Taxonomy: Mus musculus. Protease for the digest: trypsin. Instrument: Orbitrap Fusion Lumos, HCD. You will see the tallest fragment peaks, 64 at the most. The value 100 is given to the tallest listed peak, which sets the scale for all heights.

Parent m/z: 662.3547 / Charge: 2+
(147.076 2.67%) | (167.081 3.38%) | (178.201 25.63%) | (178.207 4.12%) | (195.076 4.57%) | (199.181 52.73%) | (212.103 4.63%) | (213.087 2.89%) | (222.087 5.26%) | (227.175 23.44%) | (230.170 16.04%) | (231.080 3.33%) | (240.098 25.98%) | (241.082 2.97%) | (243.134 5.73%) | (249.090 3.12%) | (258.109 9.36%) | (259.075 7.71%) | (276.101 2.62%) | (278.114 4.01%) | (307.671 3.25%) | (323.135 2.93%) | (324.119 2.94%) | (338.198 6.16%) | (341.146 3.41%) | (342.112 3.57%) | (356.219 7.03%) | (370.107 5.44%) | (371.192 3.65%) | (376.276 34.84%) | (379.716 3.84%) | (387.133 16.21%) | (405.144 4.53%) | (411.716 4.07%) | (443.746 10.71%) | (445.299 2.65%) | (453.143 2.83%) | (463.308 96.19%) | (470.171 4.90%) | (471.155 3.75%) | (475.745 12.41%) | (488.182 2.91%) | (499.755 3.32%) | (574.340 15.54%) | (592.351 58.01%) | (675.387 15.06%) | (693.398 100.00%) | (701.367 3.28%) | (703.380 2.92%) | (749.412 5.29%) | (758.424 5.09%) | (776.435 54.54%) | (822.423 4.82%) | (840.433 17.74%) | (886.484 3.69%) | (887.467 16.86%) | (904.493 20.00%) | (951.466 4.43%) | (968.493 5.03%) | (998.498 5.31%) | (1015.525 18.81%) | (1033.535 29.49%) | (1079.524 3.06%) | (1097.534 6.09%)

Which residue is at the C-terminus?
K = lysine.

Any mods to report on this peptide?
Reportable modification: yes; oxidation on M5 and a TMT 6/10/11-plex tag on K9.

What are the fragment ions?
199.181: a2
227.175: b2
230.170: intact tag
231.080: M[+15.9949]T-H2O internal
240.098: EQ-H2O internal
243.134: IE internal
249.090: M[+15.9949]T internal
258.109: EQ internal
276.101: QM[+15.9949] internal
338.198: y4-H2O++
356.219: b3
371.192: IEQ internal
376.276: y1
387.133: EQM[+15.9949]-H2O internal
405.144: EQM[+15.9949] internal
411.716: y5-H2O++
445.299: y2-H2O
463.308: y2
475.745: y6-H2O++
574.340: y3-H2O
592.351: y3
675.387: y4-H2O
693.398: y4
776.435: y5-CH4SO
822.423: y5-H2O
840.433: y5
904.493: y6-CH4SO
951.466: y6-NH3
968.493: y6
1033.535: y7-CH4SO
1079.524: y7-H2O
1097.534: y7

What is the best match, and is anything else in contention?
LIEQM[+15.9949]TESK[+229.1629] - secure, 99%

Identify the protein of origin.
RAD50-interacting protein 1 (Rint1, Q8BZ36), residues 77 to 85.